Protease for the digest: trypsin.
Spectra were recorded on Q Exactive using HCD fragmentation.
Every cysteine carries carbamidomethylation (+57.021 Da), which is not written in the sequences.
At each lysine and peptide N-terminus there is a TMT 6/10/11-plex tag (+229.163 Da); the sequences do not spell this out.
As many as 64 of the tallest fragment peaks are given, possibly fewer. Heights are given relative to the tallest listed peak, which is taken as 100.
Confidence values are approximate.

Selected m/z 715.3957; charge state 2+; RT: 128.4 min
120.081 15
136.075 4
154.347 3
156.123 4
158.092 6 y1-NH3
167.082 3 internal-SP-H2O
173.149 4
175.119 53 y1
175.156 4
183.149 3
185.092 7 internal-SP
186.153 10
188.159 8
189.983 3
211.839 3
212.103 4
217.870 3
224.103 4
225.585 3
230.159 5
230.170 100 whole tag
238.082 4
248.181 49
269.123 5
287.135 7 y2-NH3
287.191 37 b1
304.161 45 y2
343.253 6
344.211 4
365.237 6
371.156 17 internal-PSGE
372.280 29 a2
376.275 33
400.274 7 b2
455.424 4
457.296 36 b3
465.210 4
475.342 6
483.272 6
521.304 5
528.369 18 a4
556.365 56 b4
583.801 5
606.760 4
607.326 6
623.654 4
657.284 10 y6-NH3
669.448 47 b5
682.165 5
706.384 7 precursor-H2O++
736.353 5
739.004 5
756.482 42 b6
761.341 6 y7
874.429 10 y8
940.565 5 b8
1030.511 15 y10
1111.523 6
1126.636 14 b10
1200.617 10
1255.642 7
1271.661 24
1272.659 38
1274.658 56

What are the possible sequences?
- GLGVLSPSGEER - 0.99

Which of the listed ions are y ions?
y1, y2, y7, y8 and y10.